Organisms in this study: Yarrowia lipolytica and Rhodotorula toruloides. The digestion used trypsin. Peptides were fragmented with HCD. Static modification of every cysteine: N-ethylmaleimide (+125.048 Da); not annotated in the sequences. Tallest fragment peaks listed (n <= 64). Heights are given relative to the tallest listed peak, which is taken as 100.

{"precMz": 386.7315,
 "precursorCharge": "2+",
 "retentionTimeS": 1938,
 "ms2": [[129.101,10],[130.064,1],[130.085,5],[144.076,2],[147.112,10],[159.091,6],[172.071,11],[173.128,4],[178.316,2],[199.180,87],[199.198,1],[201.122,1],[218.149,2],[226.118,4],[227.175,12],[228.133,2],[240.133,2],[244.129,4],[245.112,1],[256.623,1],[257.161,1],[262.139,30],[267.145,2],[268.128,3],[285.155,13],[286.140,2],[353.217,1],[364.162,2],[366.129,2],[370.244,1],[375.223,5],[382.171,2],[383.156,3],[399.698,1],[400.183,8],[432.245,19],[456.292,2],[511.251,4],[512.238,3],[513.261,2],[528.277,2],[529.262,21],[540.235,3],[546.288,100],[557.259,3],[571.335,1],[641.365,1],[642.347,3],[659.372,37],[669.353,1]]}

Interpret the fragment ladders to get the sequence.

The 2+ precursor ion, m/z 386.7315, has neutral mass 771.448 Da.

y series from the C-terminal end, starting value H2O + H+ (19.018):
y1 147.112: +128.094 = K
y2 262.139: +115.027 = D
y3 375.223: +113.084 = L/I
y4 432.245: +57.022 = G
y5 546.288: +114.043 = N
y6 659.372: +113.084 = L/I
What is left from the last y ion to MH+: 113.08 = L/I

The spectrum is assigned to LINGLDK, calculated mass 771.449 Da. The ladders do not distinguish L from I.

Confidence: firm, 99%
Interpreted peaks:
* 129.101 = y1-H2O
* 130.085 = y1-NH3
* 144.076 = internal-NG-CO
* 147.112 = y1
* 172.071 = internal-NG
* 199.180 = a2
* 227.175 = b2
* 228.133 = internal-IN
* 244.129 = y2-H2O
* 245.112 = y2-NH3
* 262.139 = y2
* 285.155 = internal-ING
* 286.140 = internal-GLD
* 375.223 = y3
* 400.183 = internal-NGLD
* 432.245 = y4
* 528.277 = y5-H2O
* 529.262 = y5-NH3
* 546.288 = y5
* 641.365 = y6-H2O
* 642.347 = y6-NH3
* 659.372 = y6